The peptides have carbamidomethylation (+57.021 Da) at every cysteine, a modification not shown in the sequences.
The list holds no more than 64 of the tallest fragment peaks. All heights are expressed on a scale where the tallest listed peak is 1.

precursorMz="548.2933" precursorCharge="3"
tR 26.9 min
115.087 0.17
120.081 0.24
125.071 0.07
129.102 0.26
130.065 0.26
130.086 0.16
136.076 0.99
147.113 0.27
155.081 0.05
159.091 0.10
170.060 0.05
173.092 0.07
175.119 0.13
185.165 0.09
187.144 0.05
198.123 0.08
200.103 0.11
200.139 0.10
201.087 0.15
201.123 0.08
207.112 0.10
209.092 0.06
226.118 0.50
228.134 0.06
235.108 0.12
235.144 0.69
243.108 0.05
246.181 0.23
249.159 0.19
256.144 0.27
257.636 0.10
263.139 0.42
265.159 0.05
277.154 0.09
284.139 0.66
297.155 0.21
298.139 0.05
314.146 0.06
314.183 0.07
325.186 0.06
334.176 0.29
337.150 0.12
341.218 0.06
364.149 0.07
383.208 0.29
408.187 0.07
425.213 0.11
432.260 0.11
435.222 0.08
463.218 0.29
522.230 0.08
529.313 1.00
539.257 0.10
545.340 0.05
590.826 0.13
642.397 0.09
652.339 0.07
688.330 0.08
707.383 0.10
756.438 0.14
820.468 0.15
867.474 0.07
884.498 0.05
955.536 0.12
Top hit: VYAEPQAQNIPWVK - very high, 99%
Mods: none
Theoretical neutral mass: 1641.8515 Da
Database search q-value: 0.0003
Stretches of unproven order: V1-Y2, P5-Q6
Fragment assignments:
129.102,y1-H2O
130.086,y1-NH3
136.076,Imm-Y
147.113,y1
159.091,Imm-W
173.092,int(AE-CO)
198.123,int(PQ-CO)
200.103,int(QA)
200.139,int(NI-CO)
201.087,int(AE)
207.112,int(YA-CO)
226.118,int(PQ)
228.134,int(NI)
235.108,int(YA)
235.144,a2
243.108,int(QN)
246.181,y2
256.144,int(PW-CO)
263.139,b2
265.159,y4++
284.139,int(PW)
297.155,int(PQA)
298.139,int(AEP)
314.146,int(AQN)
325.186,int(NIP)
334.176,b3
364.149,int(YAE)
383.208,int(PWV)
425.213,int(PQAQ)
432.260,y3
435.222,a4
463.218,b4
529.313,y4
539.257,int(PQAQN)
590.826,y10++
642.397,y5
652.339,int(PQAQNI)
688.330,b6
756.438,y6
867.474,y7-NH3
884.498,y7
955.536,y8

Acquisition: Peptides were produced with trypsin as the protease. How were the spectra acquired? On Q Exactive, using HCD.